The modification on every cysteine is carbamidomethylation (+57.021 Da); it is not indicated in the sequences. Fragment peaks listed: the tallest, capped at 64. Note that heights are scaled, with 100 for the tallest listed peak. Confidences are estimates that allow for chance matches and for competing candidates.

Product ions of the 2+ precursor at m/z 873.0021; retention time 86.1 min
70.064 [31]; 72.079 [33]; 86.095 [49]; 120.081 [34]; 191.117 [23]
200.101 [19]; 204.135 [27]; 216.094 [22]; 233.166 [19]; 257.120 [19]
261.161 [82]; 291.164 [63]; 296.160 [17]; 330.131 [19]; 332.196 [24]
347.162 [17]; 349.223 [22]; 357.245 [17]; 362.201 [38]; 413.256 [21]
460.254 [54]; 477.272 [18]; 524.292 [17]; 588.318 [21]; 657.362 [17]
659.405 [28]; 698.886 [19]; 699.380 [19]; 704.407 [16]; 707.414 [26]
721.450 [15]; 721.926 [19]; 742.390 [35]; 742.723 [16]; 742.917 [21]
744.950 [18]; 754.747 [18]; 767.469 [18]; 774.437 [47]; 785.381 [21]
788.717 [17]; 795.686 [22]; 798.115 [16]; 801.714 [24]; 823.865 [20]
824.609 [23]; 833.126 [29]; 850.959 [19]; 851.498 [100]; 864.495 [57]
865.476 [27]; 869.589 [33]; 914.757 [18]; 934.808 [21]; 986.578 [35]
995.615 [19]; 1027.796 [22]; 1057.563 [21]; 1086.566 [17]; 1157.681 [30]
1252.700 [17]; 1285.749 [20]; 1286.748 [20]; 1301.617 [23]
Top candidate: IFAQGAK[+43.0058]LVDLALASGK
ID confidence: fairly high, 90%
Monoisotopic mass: 1743.9883 Da | Error: +0.8 ppm | Share of listed intensity explained: 48% | Measured neutral mass: 1743.990 Da
Annotated peaks:
mz,ion
204.135,y2
291.164,y3
362.201,y4
659.405,y7
774.437,y8
986.578,y10
1157.681,y11
1285.749,y13
707.414,y14++
742.917,y15++
261.161,b2
332.196,b3
460.254,b4
588.318,b6
698.886,y14-NH3++
742.390,b7-NH3
1252.700,b12-H2O
233.166,a2
864.495,precursor-NH3++
200.101,AQ internal
72.079,Imm-V
86.095,Imm-L/I
120.081,Imm-F
1286.748,y13 isotope

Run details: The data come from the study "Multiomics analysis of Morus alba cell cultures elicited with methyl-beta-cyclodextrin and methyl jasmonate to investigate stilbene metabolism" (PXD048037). The biological source of the sample is Morus alba. Sample conditions: material: suspension culture cells; extract: total protein, phenol extraction, tryptic digest. The protein sample was treated with trypsin for digestion. Peptides were fragmented with CID and the spectra were recorded on 6550 iFunnel Q-TOF LC/MS.